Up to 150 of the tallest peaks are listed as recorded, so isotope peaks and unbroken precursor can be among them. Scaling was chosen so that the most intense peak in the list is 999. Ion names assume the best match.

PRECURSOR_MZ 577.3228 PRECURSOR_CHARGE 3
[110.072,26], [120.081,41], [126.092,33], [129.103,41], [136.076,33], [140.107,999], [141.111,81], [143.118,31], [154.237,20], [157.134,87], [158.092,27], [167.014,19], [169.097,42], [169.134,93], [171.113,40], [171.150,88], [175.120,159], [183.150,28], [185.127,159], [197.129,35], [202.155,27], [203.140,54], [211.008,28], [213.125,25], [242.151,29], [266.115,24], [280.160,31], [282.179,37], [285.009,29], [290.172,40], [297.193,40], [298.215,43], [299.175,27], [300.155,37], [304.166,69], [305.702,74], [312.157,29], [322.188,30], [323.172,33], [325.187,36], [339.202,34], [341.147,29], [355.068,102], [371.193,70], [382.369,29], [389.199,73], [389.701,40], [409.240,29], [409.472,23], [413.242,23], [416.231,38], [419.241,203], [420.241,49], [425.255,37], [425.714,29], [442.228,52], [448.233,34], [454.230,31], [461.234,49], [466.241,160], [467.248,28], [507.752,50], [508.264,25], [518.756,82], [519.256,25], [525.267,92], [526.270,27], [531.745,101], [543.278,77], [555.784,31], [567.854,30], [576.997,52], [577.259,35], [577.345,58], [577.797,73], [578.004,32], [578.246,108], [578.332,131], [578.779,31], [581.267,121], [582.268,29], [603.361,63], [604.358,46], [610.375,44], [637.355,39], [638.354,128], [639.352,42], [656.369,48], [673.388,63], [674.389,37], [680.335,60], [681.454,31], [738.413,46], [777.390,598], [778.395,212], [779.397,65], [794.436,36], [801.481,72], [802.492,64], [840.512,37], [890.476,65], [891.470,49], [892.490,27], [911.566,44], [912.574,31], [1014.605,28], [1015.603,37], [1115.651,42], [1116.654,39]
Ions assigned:
175.12	y1
466.24	y3
581.27	y4
680.34	y5
777.39	y6
389.20	y6^2+
890.48	y7
185.13	b1
300.16	b2
371.19	b3
442.23	b4
543.28	b5
656.37	b6
158.09	y1-NH3
448.23	y3-H2O
525.27	b5-H2O
638.35	b6-H2O
157.13	a1
312.16	internal-PVD
136.08	imm(Y)
389.70	y6^2+ isotope
467.25	y3 isotope
526.27	b5-H2O isotope
582.27	y4 isotope
639.35	b6-H2O isotope
778.40	y6 isotope
779.40	y6 2nd isotope
Ranked matches: {"[+56.0262]-KDAATIK[+56.0262]LPVDQYR": "45%", "K[+56.0262]DAATIK[+56.0262]LPVDQYR": "40%"}
Protein match: Triple QxxK/R motif-containing protein (TRIQK, Q629K1)
Position in protein: 4-17
Organism: Homo sapiens

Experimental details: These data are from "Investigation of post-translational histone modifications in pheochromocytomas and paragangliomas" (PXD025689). The sample under study is from Homo sapiens. Global histone post-translational modifications were profiled in formalin-fixed paraffin-embedded pheochromocytoma and paraganglioma tumours of known genetic aetiology, to complement DNA methylation data. The design compares Cluster 1A (succinate dehydrogenase-deficient, SDHx) tumours with tumours of other classes, plus one normal adrenal medulla control. Conditions of this sample: extract: histone enrichment, propionylation and phenyl isocyanate derivatisation. Proteins were digested with trypsin. The spectra were recorded on Q Exactive HF.